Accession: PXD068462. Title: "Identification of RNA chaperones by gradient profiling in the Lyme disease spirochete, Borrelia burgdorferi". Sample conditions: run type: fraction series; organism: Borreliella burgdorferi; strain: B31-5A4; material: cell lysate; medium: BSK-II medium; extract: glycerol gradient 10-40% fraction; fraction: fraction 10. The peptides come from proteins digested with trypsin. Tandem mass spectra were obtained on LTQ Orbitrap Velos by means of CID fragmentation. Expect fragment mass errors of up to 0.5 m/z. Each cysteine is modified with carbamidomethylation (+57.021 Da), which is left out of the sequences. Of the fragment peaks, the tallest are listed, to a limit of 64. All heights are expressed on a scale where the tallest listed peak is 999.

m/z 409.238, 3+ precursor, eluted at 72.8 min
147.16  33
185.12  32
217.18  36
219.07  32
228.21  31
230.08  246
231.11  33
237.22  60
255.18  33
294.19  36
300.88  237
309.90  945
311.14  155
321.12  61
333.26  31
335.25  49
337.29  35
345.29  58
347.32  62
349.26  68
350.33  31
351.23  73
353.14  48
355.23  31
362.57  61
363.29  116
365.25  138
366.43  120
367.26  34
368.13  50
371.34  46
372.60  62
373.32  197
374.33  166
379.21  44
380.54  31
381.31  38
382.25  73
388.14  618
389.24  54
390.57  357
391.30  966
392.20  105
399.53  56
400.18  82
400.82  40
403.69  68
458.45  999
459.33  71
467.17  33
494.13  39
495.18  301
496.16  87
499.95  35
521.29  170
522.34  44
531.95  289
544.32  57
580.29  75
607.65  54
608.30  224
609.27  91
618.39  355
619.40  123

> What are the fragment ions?
147.16 y1+ +K; 521.29 y4+ +FVK; 618.39 y5+ +P; 309.90 y5++; 458.45 y8++ +ALL; 531.95 y9++ +M[Oxidation]; 495.18 b4+; 608.30 b5+ +L; 496.16 b4+ isotope; 522.34 y4+ isotope; 609.27 b5+ isotope; 619.40 y5+ isotope

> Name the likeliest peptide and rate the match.
YM[Oxidation]ALLPFVKK
Confidence: 0.99
Not ruled out: -

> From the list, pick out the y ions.
y1, y4, y5, y8 and y9.

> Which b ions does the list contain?
b4 and b5.

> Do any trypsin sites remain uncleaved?
The number of missed sites is 1: after K9.